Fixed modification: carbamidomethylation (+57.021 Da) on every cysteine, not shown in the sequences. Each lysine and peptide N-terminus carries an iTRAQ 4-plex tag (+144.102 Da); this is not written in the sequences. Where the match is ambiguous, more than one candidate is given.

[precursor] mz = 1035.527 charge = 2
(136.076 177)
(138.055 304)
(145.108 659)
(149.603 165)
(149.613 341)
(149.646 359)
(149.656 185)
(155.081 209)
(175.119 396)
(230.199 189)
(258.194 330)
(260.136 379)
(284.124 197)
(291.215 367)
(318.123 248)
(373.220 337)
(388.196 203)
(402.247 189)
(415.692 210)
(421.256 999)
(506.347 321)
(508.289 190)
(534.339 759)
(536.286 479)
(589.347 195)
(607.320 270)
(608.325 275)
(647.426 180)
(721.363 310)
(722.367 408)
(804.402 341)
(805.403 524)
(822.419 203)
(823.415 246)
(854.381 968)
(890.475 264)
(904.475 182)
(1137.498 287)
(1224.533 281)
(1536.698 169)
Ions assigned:
y1 +R	175.119
y7	854.381
y10 +PAD	1137.498
y11 +S	1224.533
y14 +LQA	1536.698
b1 +L	258.194
b2 +Y	421.256
b3 +I	534.339
b4 +L	647.426
y2-NH3	318.123
a1	230.199
a3	506.347
internal PAD	284.124
Y immonium	136.076
tag ion	145.108
Peptide matches:
* LYILQASPADAGEYVCR	very strong, 99%
Modifications: only the fixed ones
Calculated monoisotopic mass: 2069.0374 Da
Matched intensity: 46%
Bonds covered: 8 of 16
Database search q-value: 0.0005
Source protein: Basement membrane-specific heparan sulfate proteoglycan core protein (Hspg2, E9PZ16)
Residues: 2296-2312
Organism: Mus musculus
Residues the ladder does not order: Q5-A6, P8-D10, A11-C16

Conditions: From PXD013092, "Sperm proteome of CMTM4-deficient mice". The sample is from Mus musculus. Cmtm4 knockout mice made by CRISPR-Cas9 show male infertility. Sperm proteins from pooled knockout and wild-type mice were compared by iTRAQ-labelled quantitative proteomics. Experimental condition: material: sperm; itraq mix: Cmtm4 knockout and wild type. Peptides were produced with trypsin as the protease. Analysis was carried out on Q Exactive.